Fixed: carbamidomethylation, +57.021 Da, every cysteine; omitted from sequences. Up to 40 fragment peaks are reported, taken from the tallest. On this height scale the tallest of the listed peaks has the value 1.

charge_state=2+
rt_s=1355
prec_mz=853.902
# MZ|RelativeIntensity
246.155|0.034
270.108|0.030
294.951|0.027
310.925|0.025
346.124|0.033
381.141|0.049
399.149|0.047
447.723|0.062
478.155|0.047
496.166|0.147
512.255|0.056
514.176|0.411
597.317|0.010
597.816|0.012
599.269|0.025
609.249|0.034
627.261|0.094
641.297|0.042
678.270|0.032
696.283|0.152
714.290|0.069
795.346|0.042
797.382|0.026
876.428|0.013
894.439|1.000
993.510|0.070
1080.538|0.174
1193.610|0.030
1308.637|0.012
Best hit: (pyro)-QGTEDLSVPGVEHEAR 99%
Modifications: cyclisation to pyroglutamate on the N-terminus | Elemental formula: C71H111N21O28 | Calculated mass: 1705.7907 Da | Intensity explained: 94% | Bonds covered: 10 of 15 | Species: Homo sapiens | Neutral mass: 1705.789 Da
Matched peaks:
246.155  y(2)
512.255  y(4)
641.297  y(5)
797.382  y(7)
894.439  y(8)
447.723  y(8)++
993.510  y(9)
1080.538  y(10)
597.317  y(11)++
1308.637  y(12)
270.108  b(3)
399.149  b(4)
514.176  b(5)
627.261  b(6)
714.290  b(7)
876.428  y(8)-H2O
381.141  b(4)-H2O
496.166  b(5)-H2O
609.249  b(6)-H2O
696.283  b(7)-H2O
795.346  b(8)-H2O
599.269  a(6)
346.124  int TED
597.816  y(11)++ isotope

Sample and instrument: Organism(s): Homo sapiens. Sample conditions: run type: fraction series; strain: Jurkat; material: cell lysate; extract: ubiquitinated peptides (COFRADIC enrichment); method: Q Exactive. Fragmentation | HCD.